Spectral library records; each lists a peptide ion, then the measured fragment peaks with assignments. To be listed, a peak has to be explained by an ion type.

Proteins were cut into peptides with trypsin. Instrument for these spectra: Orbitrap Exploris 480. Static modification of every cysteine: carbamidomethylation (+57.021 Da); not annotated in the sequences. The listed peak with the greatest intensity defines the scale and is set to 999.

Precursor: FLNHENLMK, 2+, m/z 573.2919
110.071 [379] Imm-H
120.081 [999] Imm-F
129.102 [730] y1-18
130.086 [288] y1-17
147.113 [534] y1
233.165 [266] a2
641.303 [133] b5
755.343 [236] b6
771.376 [305] y6
868.425 [264] b7
885.427 [419] y7
999.479 [274] b8
Confidence: firm, 99%

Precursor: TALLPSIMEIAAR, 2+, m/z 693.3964
145.097 [29] a2
173.092 [133] b2
175.119 [14] y1
185.092 [13] PS internal
286.176 [189] b3
298.177 [10] LPS internal
317.194 [11] y3
371.265 [10] a4
399.261 [13] b4
430.277 [18] y4
558.259 [14] PSIME internal
559.319 [20] y5
690.360 [58] y6
803.445 [34] y7
890.476 [73] y8
969.519 [27] y9-18
987.529 [999] y9
1100.614 [90] y10
1213.698 [29] y11
Confidence: firm, 99%

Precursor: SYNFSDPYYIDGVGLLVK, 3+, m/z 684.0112
120.081 [72] Imm-F
129.102 [43] y1-18
130.086 [30] y1-17
136.076 [999] Imm-Y
147.113 [70] y1
223.108 [369] a2
229.119 [32] ID internal
234.123 [77] NF-28 internal
246.182 [65] y2
251.103 [98] b2
261.124 [90] PY internal
262.118 [49] NF internal
278.114 [24] YN internal
284.197 [60] GLL internal
327.203 [30] GVGL internal
329.146 [29] DGVG internal
359.265 [99] y3
365.146 [92] b3
376.151 [32] DPY internal
392.181 [30] YID internal
424.187 [74] PYY internal
464.178 [63] NFSD internal
472.349 [38] y4
484.221 [33] a4
512.215 [77] b4
529.371 [239] y5
628.439 [68] y6
652.300 [44] PYYID internal
696.260 [47] b6-18
697.253 [34] b6-17
714.273 [104] b6
782.480 [26] y8-18
794.303 [33] b7-17
800.487 [884] y8
811.325 [74] b7
895.557 [26] y9-18
913.571 [505] y9
956.377 [46] b8-18
957.368 [86] b8-17
974.389 [309] b8
1076.636 [300] y10
1119.431 [33] b9-18
1137.453 [116] b9
1239.692 [26] y11
1336.749 [141] y12
Confidence: firm, 99%

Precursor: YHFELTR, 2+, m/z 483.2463
110.071 [468] Imm-H
120.081 [313] Imm-F
136.076 [370] Imm-Y
175.119 [250] y1
301.130 [294] b2
389.251 [58] y3
518.293 [175] y4
665.361 [999] y5
802.419 [614] y6
Confidence: firm, 98%

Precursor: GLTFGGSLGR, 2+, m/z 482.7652
120.081 [130] Imm-F
143.118 [257] a2
171.113 [138] b2
175.119 [59] y1
205.097 [14] FG internal
215.139 [15] LT internal
221.129 [223] TF-28 internal
231.113 [29] TF-18 internal
232.140 [20] y2
244.166 [20] a3
249.124 [58] TF internal
254.150 [95] b3-18
272.158 [61] b3
345.223 [25] y3
432.257 [33] y4
472.252 [13] y5-17
489.278 [165] y5
529.273 [20] y6-17
546.299 [999] y6
675.356 [19] y7-18
693.367 [639] y7
776.401 [65] y8-18
794.415 [350] y8
889.486 [18] y9-18
Confidence: firm, 99%